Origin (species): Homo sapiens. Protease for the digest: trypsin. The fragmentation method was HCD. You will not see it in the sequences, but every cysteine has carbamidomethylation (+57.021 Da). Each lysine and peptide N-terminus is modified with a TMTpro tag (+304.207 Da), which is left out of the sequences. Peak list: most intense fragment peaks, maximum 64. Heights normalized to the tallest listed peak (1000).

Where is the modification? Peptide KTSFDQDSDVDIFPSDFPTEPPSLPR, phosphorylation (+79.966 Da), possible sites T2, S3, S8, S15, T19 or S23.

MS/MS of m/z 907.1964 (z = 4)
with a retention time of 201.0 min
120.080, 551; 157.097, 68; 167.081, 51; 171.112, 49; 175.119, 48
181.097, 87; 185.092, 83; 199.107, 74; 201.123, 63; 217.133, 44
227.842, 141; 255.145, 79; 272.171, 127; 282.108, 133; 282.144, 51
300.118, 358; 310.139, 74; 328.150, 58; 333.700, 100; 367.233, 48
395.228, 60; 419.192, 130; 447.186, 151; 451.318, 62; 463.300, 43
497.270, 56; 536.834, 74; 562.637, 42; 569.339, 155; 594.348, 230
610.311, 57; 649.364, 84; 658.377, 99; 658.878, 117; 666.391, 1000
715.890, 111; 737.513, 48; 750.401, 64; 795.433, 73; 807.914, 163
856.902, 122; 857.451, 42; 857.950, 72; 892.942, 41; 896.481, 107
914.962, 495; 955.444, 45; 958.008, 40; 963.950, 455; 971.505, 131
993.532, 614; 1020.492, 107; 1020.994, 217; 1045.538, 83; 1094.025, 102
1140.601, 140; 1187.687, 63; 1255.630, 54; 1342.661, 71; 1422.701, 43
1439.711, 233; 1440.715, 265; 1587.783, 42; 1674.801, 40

The site of modification is S8; the peptide is KTSFDQDS(ph)DVDIFPSDFPTEPPSLPR. Placement on S8 fits b5++ at 594.348, b6++ at 658.377 and b7++ at 715.890; placement on S3 does not. Take b5++ at 594.348, b6++ at 658.377 and b7++ at 715.890: this evidence fits S8 and not T2. S8, not S15, is consistent with b9++ at 856.902, b11++ at 963.950 and y13 at 1439.711.

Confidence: firm
Ion assignments:
- 120.08: F immonium
- 157.10: internal PS-CO
- 167.08: internal PS-H2O
- 171.11: internal PT-CO
- 175.12: y1
- 181.10: internal PT-H2O
- 185.09: internal PS
- 199.11: internal PT
- 201.12: internal SL
- 255.15: y2-NH3
- 272.17: y2
- 282.11: internal PSD-H2O
- 282.14: internal PPS
- 300.12: internal PSD
- 310.14: internal PTE-H2O
- 328.15: internal PTE
- 333.70: y6++
- 395.23: internal PPSL
- 447.19: internal FPSD
- 463.30: b3++
- 497.27: y9++
- 536.83: b4++
- 569.34: y5
- 594.35: b5++
- 649.36: y6-NH3
- 658.38: b6++
- 658.88: b6++ M+1
- 666.39: y6
- 715.89: b7++
- 737.51: b1
- 750.40: b8-H3PO4++
- 795.43: y7
- 807.91: b9-H3PO4++
- 856.90: b9++
- 857.45: b10-H3PO4++
- 857.95: b10-H3PO4++ M+1
- 896.48: y8
- 914.96: b11-H3PO4++
- 955.44: b11-NH3++
- 963.95: b11++
- 971.51: b12-H3PO4++
- 993.53: y9
- 1020.49: b12++
- 1020.99: b12++ M+1
- 1094.03: b13++
- 1140.60: y10
- 1187.69: b5
- 1255.63: y11
- 1342.66: y12
- 1439.71: y13
- 1440.72: y13 M+1